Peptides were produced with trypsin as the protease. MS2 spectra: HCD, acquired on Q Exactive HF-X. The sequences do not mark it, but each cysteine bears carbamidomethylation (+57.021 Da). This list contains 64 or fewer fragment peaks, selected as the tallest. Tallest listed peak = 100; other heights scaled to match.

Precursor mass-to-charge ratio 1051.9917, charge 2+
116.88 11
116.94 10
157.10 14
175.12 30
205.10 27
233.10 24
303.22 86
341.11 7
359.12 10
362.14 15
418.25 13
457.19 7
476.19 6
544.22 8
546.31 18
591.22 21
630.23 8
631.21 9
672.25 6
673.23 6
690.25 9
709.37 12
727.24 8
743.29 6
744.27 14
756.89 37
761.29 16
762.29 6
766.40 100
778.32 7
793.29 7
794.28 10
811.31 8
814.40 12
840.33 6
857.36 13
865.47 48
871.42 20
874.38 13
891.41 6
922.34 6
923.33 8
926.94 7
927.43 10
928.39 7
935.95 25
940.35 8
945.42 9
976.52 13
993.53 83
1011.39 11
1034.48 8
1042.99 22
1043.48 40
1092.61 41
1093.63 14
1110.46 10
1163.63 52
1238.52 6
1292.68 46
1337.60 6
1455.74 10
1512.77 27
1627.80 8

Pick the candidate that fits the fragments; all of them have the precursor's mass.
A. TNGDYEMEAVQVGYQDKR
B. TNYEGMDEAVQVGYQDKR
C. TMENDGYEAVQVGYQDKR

TMENDGYEAVQVGYQDKR, option C. Tally of matched b and y ions: 15 for A, 15 for B and 26 for C.

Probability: 99%
What each peak is: 157.10 [internal-VG], 175.12 [y1], 205.10 [a2], 233.10 [b2], 303.22 [y2], 341.11 [internal-END-H2O], 359.12 [internal-END], 362.14 [b3], 418.25 [y3], 476.19 [b4], 546.31 [y4], 591.22 [b5], 630.23 [b6-H2O], 631.21 [b6-NH3], 709.37 [y5], 756.89 [y13++], 766.40 [y6], 793.29 [b7-H2O], 794.28 [b7-NH3], 811.31 [b7], 814.40 [y14++], 865.47 [y7], 871.42 [y15++], 922.34 [b8-H2O], 923.33 [b8-NH3], 926.94 [y16-H2O++], 927.43 [y16-NH3++], 935.95 [y16++], 940.35 [b8], 993.53 [y8], 1011.39 [b9], 1042.99 [prec-H2O++], 1043.48 [prec-NH3++], 1110.46 [b10], 1163.63 [y10], 1238.52 [b11], 1292.68 [y11], 1337.60 [b12], 1455.74 [y12], 1512.77 [y13], 1627.80 [y14]